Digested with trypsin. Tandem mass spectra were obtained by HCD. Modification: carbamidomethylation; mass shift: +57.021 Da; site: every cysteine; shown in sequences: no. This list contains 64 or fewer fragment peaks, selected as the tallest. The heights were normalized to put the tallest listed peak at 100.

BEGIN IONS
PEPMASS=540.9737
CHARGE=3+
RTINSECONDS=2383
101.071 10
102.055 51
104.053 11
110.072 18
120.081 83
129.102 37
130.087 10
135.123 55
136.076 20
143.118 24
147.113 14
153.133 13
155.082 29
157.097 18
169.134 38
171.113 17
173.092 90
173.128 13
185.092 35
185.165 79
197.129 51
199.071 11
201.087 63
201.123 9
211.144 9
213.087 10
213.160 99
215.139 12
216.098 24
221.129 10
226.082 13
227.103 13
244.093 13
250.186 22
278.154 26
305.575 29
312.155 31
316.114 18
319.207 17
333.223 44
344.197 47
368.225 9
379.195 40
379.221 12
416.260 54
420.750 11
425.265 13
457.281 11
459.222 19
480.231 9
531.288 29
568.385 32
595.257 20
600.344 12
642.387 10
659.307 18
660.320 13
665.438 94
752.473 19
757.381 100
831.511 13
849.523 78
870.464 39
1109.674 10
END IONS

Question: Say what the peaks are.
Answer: 665.438 -> y6, 173.092 -> a2, 120.081 -> immonium F, 849.523 -> y8, 201.087 -> b2, 135.123 -> y1-H2O, 416.260 -> y8-H2O++, 102.055 -> immonium E, 344.197 -> PVF internal, 333.223 -> y6++, 379.195 -> PSPP internal, 568.385 -> y5, 312.155 -> DPV internal, 250.186 -> y2, 752.473 -> y7, 459.222 -> DPVF internal, 316.114 -> b3, 659.307 -> b6, 319.207 -> PSK(+6.02) internal, 425.265 -> y8++, 831.511 -> y8-H2O, 153.133 -> y1, 600.344 -> PSPPSK(+6.02) internal, 457.281 -> PVFL internal, 1109.674 -> y10, 368.225 -> y7-NH3++

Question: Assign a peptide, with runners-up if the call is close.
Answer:
  AEDPVFLPSPPSK(+6.02)PK(+6.02) (confident)